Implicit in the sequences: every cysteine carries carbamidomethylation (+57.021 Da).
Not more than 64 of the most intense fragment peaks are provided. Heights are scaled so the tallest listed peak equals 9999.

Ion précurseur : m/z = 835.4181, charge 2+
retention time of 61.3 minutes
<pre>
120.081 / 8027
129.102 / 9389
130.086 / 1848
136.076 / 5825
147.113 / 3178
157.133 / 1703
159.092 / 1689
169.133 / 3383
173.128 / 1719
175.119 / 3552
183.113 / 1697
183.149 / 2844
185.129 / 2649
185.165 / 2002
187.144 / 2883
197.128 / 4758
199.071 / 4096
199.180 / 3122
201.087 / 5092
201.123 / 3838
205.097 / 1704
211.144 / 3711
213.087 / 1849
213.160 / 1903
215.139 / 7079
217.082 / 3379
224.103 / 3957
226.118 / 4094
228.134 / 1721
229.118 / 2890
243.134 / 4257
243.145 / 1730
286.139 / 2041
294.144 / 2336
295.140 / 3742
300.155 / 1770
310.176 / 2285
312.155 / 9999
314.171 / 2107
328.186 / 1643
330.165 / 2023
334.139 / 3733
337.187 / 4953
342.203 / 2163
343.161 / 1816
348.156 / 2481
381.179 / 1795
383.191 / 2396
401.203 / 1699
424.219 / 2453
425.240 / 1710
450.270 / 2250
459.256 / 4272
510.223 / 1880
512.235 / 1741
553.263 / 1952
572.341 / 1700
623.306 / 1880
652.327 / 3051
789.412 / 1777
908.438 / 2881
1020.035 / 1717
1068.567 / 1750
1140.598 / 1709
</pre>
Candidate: ESIAEFIEVVENKY
Chance of being right: 99%
Mods: none
Formula: C76H116N16O26
Calculated mass: 1668.8247 Da
Error: -1.8 ppm
Share of listed intensity explained: 31%
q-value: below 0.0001
Protein: Acetyltransferase (VSAL_I3048, B6EHF3)
Position in protein: 304-317
Observed mass: 1668.822 Da
Order not shown by the fragments: E1-S2, F6-V9, K13-Y14
Fragment assignments: {"b_3-H2O": 312.155, "F immonium": 120.081, "Y immonium": 136.076, "b_2-H2O": 199.071, "b_2": 217.082, "y_5": 652.327, "internal AEF": 348.156, "y_3": 424.219, "b_4-H2O": 383.191, "y_2": 310.176, "internal IEV": 342.203, "internal IAE": 314.171, "b_3": 330.165, "y_4": 553.263, "internal VEN": 343.161, "b_5-H2O": 512.235, "y_9": 1140.598, "b_4": 401.203, "internal EVV": 328.186}

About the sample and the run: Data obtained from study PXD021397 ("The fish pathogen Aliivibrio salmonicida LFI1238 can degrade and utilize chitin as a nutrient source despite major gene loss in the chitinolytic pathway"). In terms of species, the sample is from Aliivibrio salmonicida LFI1238. Sample conditions: strain: LFI1238; medium: minimal medium with 1% beta-chitin as sole carbon source; time: mid-exponential phase. For digestion, trypsin was used. Data were collected with HCD fragmentation on Q Exactive.